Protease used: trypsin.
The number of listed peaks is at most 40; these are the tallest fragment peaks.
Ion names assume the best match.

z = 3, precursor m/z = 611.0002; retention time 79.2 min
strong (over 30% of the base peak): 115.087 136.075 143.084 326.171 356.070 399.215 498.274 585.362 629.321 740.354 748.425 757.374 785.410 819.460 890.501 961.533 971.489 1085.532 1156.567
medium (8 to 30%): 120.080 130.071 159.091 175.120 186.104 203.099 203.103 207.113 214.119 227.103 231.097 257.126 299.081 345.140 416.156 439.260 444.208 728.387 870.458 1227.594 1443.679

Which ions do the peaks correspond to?
585.362: y5, 748.425: y6 +Y, 819.460: y7 +A, 890.501: y8 +A, 961.533: y9 +A, 231.097: b2 +TE, 345.140: b3 +N, 444.208: b4 +V, 757.374: b7 +LAE, 870.458: b8 +I, 203.103: a2, 214.119: internal AAA, 326.171: internal PEV, 136.075: immonium Y

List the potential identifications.
  TENVLAEIAAAYPEVLK | 99%
Probable co-eluting peptide: AANDSFAANWGVMVSHR [z=3] - 175.120: y1, 257.126: b3, 629.321: y5, 728.387: y6, 785.410: y7, 971.489: y8, 1085.532: y9, 1156.567: y10